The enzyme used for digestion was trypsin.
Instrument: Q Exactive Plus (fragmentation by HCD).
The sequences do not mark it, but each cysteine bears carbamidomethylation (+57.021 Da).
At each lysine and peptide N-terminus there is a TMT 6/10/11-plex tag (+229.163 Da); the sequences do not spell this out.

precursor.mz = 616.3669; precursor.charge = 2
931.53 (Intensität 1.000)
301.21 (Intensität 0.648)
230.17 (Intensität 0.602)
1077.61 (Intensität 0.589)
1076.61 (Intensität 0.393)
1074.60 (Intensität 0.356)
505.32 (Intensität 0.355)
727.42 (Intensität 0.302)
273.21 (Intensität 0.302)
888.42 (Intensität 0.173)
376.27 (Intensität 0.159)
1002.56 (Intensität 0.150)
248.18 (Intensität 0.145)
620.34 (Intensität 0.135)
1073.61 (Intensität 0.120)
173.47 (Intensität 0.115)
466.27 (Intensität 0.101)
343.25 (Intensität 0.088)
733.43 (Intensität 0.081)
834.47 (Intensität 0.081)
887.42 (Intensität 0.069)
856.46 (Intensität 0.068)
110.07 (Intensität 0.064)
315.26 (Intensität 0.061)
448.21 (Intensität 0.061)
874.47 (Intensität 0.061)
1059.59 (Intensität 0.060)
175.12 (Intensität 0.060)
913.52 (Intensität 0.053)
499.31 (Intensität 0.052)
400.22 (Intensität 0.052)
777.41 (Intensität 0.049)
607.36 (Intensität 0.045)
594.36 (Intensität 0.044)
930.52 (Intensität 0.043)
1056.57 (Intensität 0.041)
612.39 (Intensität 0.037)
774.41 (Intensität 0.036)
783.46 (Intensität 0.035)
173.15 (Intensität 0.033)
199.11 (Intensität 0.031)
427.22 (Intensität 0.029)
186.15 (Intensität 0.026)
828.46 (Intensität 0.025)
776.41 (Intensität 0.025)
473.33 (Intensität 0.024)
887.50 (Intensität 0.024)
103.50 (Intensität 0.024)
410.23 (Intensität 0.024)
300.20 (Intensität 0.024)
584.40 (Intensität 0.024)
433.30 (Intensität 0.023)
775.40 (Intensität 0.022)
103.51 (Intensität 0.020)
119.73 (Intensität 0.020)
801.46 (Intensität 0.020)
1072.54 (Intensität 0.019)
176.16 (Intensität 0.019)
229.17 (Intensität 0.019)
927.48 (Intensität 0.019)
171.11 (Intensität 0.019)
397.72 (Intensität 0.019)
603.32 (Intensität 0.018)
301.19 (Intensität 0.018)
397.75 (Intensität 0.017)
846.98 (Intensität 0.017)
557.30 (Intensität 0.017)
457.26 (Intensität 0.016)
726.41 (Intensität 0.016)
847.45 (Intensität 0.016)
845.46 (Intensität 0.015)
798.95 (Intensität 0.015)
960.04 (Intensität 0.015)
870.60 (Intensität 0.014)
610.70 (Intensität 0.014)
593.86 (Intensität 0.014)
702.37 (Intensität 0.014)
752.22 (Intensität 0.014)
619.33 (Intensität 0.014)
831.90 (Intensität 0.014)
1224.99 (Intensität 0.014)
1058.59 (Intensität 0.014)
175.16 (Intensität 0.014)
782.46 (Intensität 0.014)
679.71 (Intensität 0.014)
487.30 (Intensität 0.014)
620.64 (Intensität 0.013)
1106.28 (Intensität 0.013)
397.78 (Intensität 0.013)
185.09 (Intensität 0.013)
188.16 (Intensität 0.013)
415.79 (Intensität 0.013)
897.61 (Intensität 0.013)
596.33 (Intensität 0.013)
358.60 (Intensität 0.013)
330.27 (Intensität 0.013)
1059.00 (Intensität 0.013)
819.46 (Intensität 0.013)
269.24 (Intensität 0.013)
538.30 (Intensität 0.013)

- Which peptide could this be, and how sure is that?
  APTLDEK (prob. 0.99)

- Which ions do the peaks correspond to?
  y6 (931.53), b1 (301.21), cleaved tag (230.17), y2 (505.32), b5 (727.42), a1 (273.21), y1 (376.27), y3 (620.34), y6^2 (466.27), y4 (733.43), y5 (834.47), b6 (856.46), y6-H2O (913.52), b3 (499.31), p-H2O^2 (607.36), b4 (612.39), PT internal (199.11), PTLD internal (427.22), a6 (828.46), a4 (584.40), PT-CO internal (171.11), y3-NH3 (603.32), y6-H2O^2 (457.26), y2-H2O (487.30)

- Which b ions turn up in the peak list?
  b1, b3, b4, b5 and b6.

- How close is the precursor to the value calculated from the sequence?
  Taking 616.3686 as the calculated m/z, the error equals -2.7 ppm.

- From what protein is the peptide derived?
  Signal recognition particle 54 kDa protein (CTHT_0050420, G0SD15, Chaetomium thermophilum), residues 20 to 26.